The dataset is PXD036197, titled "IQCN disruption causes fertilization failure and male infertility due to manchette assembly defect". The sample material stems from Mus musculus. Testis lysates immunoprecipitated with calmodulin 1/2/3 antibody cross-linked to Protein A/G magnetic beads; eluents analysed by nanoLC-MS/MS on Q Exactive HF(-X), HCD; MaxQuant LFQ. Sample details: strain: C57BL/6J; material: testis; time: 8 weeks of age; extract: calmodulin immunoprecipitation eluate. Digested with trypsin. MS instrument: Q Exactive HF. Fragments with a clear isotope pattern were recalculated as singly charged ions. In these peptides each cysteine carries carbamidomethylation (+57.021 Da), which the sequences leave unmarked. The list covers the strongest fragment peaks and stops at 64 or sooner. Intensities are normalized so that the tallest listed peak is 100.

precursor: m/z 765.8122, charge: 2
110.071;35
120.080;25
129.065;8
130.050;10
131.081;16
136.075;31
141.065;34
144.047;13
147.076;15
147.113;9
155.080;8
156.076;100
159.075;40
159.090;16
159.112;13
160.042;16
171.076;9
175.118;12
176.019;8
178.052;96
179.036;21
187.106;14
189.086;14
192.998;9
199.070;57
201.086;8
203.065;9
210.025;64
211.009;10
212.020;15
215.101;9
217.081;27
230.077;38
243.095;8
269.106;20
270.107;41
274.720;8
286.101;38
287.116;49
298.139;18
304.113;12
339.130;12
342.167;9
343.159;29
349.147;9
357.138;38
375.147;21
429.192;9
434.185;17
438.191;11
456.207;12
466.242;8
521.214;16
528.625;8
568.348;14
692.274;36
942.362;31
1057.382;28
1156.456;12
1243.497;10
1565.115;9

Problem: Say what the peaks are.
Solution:
- y1, 156.076
- y2, 287.116
- y3, 434.185
- y4, 521.214
- y6, 692.274
- y8, 942.362
- y9, 1057.382
- y10, 1156.456
- y11, 1243.497
- b2, 159.075
- b4, 375.147
- y2-H2O, 269.106
- b2-H2O, 141.065
- b3-H2O, 270.107
- b4-H2O, 357.138
- b5-H2O, 456.207
- a2, 131.081
- SV-CO internal, 159.112
- SV internal, 187.106
- SE-CO internal, 189.086
- SE-H2O internal, 199.070
- DS internal, 203.065
- VD internal, 215.101
- SE internal, 217.081
- SES-H2O internal, 286.101
- SES internal, 304.113
- NSF internal, 349.147
- H immonium, 110.071
- F immonium, 120.080
- Y immonium, 136.075

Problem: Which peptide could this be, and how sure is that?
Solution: ASESVDSYGNSFMH
Match confidence: 0.99

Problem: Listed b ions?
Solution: b2 and b4.

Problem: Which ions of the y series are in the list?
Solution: y1, y2, y3, y4, y6, y8, y9, y10 and y11.